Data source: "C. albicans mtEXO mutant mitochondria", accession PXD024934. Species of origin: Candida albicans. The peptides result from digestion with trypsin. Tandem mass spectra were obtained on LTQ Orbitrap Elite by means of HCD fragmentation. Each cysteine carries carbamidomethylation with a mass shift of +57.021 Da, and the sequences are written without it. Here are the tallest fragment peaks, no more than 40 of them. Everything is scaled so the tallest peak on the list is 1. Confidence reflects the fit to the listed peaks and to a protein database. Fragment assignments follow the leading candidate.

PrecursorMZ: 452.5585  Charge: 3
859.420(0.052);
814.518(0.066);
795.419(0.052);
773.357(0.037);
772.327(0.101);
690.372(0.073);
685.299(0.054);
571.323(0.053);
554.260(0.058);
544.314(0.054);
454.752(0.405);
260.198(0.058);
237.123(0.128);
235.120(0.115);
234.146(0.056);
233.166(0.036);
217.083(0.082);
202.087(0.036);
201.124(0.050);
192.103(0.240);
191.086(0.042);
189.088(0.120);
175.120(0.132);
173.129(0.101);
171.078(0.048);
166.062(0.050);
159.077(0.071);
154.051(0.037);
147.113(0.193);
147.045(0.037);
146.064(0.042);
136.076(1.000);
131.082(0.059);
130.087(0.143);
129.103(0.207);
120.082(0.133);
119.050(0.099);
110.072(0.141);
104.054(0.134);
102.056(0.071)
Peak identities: 102.056 -> Imm-E | 110.072 -> Imm-H | 131.082 -> a(2) | 159.077 -> b(2) | 175.120 -> y(1) | 454.752 -> y(8)²⁺ | 571.323 -> y(5) | 690.372 -> y(6)-H2O | 795.419 -> y(7)
Hits: {"ASSSDLSHAEVPR": "90%"}
Modifications: none; Calculated monoisotopic mass: 1354.6477 Da; Error: +4.4 ppm; Measured neutral mass: 1354.654 Da; Order not fixed by the main ion series: A1-S2, S3-D5, S7-H8, A9-P12